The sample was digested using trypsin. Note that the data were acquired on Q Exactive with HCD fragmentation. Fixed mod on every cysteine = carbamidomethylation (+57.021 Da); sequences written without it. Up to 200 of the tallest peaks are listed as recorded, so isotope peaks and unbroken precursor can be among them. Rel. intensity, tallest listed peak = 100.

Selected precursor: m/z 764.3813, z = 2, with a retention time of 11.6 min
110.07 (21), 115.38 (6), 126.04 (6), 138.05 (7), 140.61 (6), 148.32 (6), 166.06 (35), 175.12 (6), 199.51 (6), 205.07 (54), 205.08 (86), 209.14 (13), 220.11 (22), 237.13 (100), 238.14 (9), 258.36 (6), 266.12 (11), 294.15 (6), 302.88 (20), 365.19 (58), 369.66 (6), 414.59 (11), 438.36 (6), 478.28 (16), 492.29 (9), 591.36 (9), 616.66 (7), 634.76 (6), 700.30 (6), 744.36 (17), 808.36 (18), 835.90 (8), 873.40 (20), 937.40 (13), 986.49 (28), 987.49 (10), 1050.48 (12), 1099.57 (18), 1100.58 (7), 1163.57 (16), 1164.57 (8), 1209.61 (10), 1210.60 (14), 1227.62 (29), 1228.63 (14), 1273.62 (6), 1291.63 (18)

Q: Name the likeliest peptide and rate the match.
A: VHQILEGSNEVM(ox)R
Posterior probability: 0.99
Alternatives: -

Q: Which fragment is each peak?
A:
y1	175.12
y7	808.36
y8	937.40
y9	1050.48
y10	1163.57
y11	1291.63
b2	237.13
b3	365.19
b4	478.28
b5	591.36
y7-CH4SO	744.36
y8-CH4SO	873.40
y9-CH4SO	986.49
y10-CH4SO	1099.57
y11-CH4SO	1227.62
y11-H2O	1273.62
a2	209.14
internal HQIL	492.29
imm(H)	110.07
b2 isotope	238.14
y9-CH4SO isotope	987.49
y10-CH4SO isotope	1100.58
y10 isotope	1164.57
y11-CH4SO isotope	1228.63